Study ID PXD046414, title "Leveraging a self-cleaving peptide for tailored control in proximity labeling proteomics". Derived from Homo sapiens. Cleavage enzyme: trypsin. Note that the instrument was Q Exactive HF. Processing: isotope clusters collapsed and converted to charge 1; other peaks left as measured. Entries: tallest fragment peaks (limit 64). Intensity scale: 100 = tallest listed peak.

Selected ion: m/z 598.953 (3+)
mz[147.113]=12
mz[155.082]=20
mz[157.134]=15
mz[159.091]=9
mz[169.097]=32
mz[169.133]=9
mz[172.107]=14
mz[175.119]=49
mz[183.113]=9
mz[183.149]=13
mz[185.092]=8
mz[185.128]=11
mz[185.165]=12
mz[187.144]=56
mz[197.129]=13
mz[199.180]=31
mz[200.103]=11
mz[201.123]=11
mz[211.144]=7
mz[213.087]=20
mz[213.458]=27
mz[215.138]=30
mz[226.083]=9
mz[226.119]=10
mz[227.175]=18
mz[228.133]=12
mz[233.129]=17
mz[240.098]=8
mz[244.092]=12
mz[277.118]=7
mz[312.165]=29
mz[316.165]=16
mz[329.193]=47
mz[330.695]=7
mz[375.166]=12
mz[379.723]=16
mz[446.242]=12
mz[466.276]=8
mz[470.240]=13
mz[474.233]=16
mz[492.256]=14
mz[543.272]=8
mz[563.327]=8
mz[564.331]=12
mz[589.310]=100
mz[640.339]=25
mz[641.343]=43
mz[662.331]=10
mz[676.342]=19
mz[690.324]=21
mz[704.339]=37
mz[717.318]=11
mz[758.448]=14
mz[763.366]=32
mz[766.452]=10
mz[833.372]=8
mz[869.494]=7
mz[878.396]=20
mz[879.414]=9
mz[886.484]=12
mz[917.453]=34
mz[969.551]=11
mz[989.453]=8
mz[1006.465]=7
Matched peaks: 175.119 -> y1, 329.193 -> y3, 492.256 -> y4, 589.310 -> y5, 676.342 -> y6, 763.366 -> y7, 878.396 -> y8, 1006.465 -> y9, 169.097 -> b2, 316.165 -> b3, 470.240 -> b5, 690.324 -> b7, 917.453 -> b9, 312.165 -> y3-NH3, 662.331 -> a7, 375.166 -> int. PGYG, 474.233 -> int. PGYGV
Rank 1: PAFPGYGVQDSSPYPGR
Reliability: 0.99
Runners-up: none found
Elemental formula: C82H115N21O25
Monoisotopic mass: 1793.8373 Da
Matched intensity: 40%
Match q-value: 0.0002
Taxon: Homo sapiens
Precursor neutral mass: 1793.837 Da
Order not shown by the fragments: P1-A2, P4-G5, Y6-G7, P15-G16